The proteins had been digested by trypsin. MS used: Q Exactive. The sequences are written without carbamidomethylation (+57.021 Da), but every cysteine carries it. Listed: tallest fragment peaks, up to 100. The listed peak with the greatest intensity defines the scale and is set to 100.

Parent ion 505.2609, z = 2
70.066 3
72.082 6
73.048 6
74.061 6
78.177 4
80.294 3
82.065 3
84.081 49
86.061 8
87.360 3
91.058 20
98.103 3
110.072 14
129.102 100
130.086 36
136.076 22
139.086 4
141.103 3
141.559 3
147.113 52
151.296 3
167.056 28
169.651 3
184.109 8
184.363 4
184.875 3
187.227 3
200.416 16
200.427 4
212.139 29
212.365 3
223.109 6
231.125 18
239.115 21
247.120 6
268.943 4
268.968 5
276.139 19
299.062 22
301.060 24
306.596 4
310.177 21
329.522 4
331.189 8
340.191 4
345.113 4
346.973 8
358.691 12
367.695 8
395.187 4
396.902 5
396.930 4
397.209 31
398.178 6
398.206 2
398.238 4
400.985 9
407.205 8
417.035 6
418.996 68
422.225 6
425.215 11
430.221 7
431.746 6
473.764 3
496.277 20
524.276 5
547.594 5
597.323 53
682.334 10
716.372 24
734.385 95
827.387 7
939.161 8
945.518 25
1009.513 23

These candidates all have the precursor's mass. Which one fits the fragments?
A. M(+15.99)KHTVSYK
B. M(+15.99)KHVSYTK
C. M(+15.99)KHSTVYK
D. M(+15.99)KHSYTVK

Answer: A, M(+15.99)KHTVSYK. Per candidate, the matched b and y ions number 9 for A, 6 for B, 7 for C and 6 for D.

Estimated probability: 0.99
Fragment ions:
129.102  y1-18
734.385  y6
597.323  y5
147.113  y1
84.081  Imm-K-17
130.086  y1-17
397.209  y3
212.139  b2-64
716.372  y6-18
1009.513  precursor
136.076  Imm-Y
310.177  y2
496.277  y4
276.139  b2
110.072  Imm-H
358.691  y6-18(2+)
425.215  internal HTVS
682.334  b6-18
367.695  y6(2+)
72.082  Imm-V
74.061  Imm-T
431.746  y7(2+)
395.187  b3-18